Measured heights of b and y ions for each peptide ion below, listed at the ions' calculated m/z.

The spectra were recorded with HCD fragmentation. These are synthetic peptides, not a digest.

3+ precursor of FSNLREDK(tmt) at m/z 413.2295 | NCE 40
(235.108 8.0) <b(2)>;(246.155 1.0) <y(2)^2+>;
(376.276 100.0) <y(1)>;(388.727 12.0) <y(4)^2+>;
(445.269 23.0) <y(5)^2+>;(491.303 50.0) <y(2)>;
(502.290 38.0) <y(6)^2+>;(545.806 98.0) <y(7)^2+>;
(620.345 89.0) <y(3)>

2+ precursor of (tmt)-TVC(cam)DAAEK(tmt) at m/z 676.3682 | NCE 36
(331.218 51.0) <b(1)>;(376.276 60.0) <y(1)>;
(430.286 37.0) <b(2)>;(505.318 19.0) <y(2)>;
(576.355 30.0) <y(3)>;(590.317 16.0) <b(3)>;
(647.393 92.0) <y(4)>;(705.344 100.0) <b(4)>;
(762.419 20.0) <y(5)>;(776.381 26.0) <b(5)>;
(847.418 29.0) <b(6)>;(922.450 53.0) <y(6)>;
(976.461 30.0) <b(7)>;(1021.519 38.0) <y(7)>

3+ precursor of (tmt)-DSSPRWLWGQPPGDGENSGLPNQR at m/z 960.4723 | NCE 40
(175.119 53.0) <y(1)>;(303.178 14.0) <y(2)>;
(345.197 48.0) <b(1)>;(386.711 31.0) <b(5)^2+>;
(417.220 5.0) <y(3)>;(432.229 19.0) <b(2)>;
(514.273 78.0) <y(4)>;(519.261 39.0) <b(3)>;
(536.293 14.0) <b(7)^2+>;(627.357 11.0) <y(5)>;
(629.333 13.0) <b(8)^2+>;(657.843 19.0) <b(9)^2+>;
(670.813 17.0) <y(13)^2+>;(684.379 25.0) <y(6)>;
(719.339 34.0) <y(14)^2+>;(721.873 58.0) <b(10)^2+>;
(770.399 12.0) <b(11)^2+>;(771.411 24.0) <y(7)>;
(772.415 17.0) <b(5)>;(885.454 38.0) <y(8)>;
(904.950 20.0) <b(14)^2+>;(961.461 21.0) <y(18)^2+>;
(1071.518 100.0) <y(10)>;(1127.030 5.0) <b(19)^2+>;
(1186.545 7.0) <y(11)>;(1243.566 15.0) <y(12)>;
(1257.658 9.0) <b(8)>;(1268.110 9.0) <y(23)^2+>;
(1314.679 14.0) <b(9)>;(1340.619 36.0) <y(13)>;
(1437.672 24.0) <y(14)>;(1442.738 15.0) <b(10)>

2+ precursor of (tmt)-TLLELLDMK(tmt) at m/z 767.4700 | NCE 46
(331.218 100.0) <b(1)>;(376.276 30.0) <y(1)>;
(444.302 85.0) <b(2)>;(507.316 60.0) <y(2)>;
(557.386 49.0) <b(3)>;(622.343 16.0) <y(3)>;
(686.429 75.0) <b(4)>;(735.427 8.0) <y(4)>;
(799.513 16.0) <b(5)>;(848.511 6.0) <y(5)>;
(912.597 3.0) <b(6)>;(977.554 3.0) <y(6)>;
(1027.624 9.0) <b(7)>;(1090.638 2.0) <y(7)>

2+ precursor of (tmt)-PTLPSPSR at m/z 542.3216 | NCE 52
(175.119 89.3) <y(1)>;(262.151 4.8) <y(2)>;
(272.148 7.1) <y(5)^2+>;(327.223 4.8) <b(1)>;
(359.204 35.7) <y(3)>;(428.271 100.0) <b(2)>;
(446.236 26.2) <y(4)>;(541.355 69.0) <b(3)>;
(543.289 38.1) <y(5)>;(638.407 2.4) <b(4)>;
(656.373 9.5) <y(6)>;(725.440 9.5) <b(5)>;
(757.420 4.8) <y(7)>